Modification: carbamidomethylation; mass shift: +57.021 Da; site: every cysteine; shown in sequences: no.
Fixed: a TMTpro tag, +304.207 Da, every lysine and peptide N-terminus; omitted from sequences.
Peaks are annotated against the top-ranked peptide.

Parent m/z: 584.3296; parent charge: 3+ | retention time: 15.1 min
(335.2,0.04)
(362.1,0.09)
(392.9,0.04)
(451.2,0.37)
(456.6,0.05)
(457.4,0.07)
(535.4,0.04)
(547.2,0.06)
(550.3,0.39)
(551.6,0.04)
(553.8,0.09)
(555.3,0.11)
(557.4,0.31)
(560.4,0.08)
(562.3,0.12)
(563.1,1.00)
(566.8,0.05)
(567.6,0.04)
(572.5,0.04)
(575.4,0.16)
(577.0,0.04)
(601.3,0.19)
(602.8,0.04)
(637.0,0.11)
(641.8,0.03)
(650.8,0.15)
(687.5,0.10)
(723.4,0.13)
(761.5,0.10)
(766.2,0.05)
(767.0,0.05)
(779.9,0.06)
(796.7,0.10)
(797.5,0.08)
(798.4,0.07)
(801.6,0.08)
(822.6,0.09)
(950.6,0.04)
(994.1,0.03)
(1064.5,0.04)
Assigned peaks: 451.2 is y1 | 687.5 is y3 | 801.6 is y4 | 723.4 is b4 | 822.6 is b5 | 950.6 is b6 | 1064.5 is b7 | 601.3 is b8^2 | 550.3 is y2 or y7^2 | 650.8 is b9^2 or y9^2
Putative IDs:
- M(ox)AEAVQNHVK (almost certain)
Molecular formula: C63[13C]14H129N17[15N]4O22S
Theoretical neutral mass: 1749.9693 Da
Error: -1.3 ppm
Matched intensity: 33%
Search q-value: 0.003
Protein: Thioredoxin reductase 2, mitochondrial (TXNRD2, Q9NNW7)
Species: Homo sapiens

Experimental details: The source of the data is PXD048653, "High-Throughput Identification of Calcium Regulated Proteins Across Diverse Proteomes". organism=Homo sapiens. Sample conditions: strain: HEK293T; material: cell lysate, soluble fraction after heating; treatment: thermal gradient 42-62 °C (PISA); fraction: 3. Proteolysis: trypsin. The peptide ions were fragmented by CID; the mass spectrometer was Orbitrap Eclipse. Fragment masses are of low resolution, good to about 0.5 m/z.